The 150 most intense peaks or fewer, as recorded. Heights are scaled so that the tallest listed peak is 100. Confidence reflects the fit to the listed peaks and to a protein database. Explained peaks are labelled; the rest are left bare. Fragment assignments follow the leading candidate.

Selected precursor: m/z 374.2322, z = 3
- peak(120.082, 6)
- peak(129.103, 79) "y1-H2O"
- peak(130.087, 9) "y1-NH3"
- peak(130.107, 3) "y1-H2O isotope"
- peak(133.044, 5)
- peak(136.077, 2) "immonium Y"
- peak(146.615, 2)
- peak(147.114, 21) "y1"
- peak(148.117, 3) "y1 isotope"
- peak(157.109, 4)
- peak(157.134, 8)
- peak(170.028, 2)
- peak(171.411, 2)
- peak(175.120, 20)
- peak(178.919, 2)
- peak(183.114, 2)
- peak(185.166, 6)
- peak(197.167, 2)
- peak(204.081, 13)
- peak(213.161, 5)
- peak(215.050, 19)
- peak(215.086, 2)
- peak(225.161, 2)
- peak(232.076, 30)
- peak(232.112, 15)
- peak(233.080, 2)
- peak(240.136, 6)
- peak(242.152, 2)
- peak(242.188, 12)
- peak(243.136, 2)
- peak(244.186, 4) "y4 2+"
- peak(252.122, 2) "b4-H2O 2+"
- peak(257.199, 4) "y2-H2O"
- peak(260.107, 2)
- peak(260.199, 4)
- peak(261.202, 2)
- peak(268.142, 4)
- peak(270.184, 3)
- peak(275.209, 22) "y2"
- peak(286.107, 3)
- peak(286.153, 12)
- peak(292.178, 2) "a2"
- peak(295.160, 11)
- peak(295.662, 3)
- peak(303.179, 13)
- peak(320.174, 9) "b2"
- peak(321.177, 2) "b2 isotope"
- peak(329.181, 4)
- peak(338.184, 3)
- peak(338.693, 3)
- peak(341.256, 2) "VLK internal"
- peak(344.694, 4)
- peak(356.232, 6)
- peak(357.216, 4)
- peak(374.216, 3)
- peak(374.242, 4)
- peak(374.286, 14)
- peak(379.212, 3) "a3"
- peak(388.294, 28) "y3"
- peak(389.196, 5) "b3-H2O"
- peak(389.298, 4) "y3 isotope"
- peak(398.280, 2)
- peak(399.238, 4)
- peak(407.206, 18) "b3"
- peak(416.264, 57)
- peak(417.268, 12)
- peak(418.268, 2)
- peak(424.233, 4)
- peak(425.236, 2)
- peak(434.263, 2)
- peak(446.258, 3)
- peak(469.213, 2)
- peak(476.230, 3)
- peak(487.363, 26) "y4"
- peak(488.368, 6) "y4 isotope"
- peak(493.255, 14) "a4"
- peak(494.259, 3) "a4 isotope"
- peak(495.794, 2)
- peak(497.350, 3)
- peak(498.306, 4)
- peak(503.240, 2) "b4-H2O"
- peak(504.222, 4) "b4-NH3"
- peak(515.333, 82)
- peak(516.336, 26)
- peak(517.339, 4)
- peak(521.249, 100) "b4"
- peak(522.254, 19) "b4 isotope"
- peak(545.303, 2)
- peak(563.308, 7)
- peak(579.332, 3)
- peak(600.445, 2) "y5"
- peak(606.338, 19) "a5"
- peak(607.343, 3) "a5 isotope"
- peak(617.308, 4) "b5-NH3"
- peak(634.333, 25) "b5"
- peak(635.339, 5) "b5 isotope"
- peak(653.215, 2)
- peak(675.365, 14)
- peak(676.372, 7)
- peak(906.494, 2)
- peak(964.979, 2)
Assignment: RYSNIVLKK
Confidence: 99%
Mods: none
Formula: C51H89N15O13
Calculated monoisotopic mass: 1119.6764 Da
Explained intensity: 46%
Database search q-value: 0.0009
From protein: Small ribosomal subunit protein uS13 (LOC113493481, A0A2H4WW82)
Location: 39-47
Neutral mass: 1119.675 Da

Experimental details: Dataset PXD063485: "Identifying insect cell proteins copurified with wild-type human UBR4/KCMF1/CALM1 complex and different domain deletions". The sample comes from Trichoplusia ni. Sample conditions: strain: High Five cells; material: purified recombinant human UBR4/KCMF1/CALM1 complex with copurified insect proteins; extract: HisTrap affinity and size-exclusion purification. Cleaved with trypsin. The mass spectrometer used was Orbitrap Exploris 480, with HCD as the fragmentation method.